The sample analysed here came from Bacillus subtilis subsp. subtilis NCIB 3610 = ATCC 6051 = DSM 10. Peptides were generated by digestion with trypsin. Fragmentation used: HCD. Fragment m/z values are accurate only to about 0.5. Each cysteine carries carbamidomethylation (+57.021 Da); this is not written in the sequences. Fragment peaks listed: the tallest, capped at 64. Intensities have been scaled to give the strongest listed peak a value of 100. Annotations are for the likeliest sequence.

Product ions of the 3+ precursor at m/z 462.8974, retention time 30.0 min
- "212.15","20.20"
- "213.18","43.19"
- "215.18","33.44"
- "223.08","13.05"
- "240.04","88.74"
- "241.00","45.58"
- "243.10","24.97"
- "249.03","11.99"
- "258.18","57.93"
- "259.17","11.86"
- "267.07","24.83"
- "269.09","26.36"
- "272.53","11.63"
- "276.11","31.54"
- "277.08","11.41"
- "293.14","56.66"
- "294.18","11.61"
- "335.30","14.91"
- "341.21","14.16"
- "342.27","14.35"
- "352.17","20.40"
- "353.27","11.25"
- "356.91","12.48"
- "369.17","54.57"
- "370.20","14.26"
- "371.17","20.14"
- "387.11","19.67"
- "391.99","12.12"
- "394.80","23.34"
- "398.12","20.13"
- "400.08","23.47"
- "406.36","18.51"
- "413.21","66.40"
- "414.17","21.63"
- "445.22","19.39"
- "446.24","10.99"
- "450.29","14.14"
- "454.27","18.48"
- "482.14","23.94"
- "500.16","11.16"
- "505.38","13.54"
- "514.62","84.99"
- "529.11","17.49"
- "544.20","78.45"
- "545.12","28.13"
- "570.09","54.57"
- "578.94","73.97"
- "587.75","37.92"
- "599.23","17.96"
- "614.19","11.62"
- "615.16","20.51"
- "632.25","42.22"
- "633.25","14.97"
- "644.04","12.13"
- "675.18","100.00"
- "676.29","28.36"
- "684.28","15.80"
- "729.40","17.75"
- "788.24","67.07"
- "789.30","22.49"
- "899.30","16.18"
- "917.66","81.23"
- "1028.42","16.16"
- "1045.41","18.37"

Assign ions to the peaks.
y2 +EK (276.11) | y3 +H (413.21) | y4 +M (544.20) | y5 +M (675.18) | y6 +L (788.24) | y6^2 (394.80) | y8 +QE (1045.41) | y9^2 +E (587.75) | b2 +VI (213.18) | b3 +E (342.27) | b5 +QE (599.23) | b6^2 +L (356.91) | y3 13C (414.17) | y4 13C (545.12) | y5 13C (676.29) | y6 13C (789.30)

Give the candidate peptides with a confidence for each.
1. VIEQELMMHEK (99%)

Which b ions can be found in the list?
b2, b3, b5 and b6.

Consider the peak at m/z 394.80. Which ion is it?
Ion y6^2 is the peak at m/z 394.80: the last 6 residues (LMMHEK), charge 2+.

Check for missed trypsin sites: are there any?
No.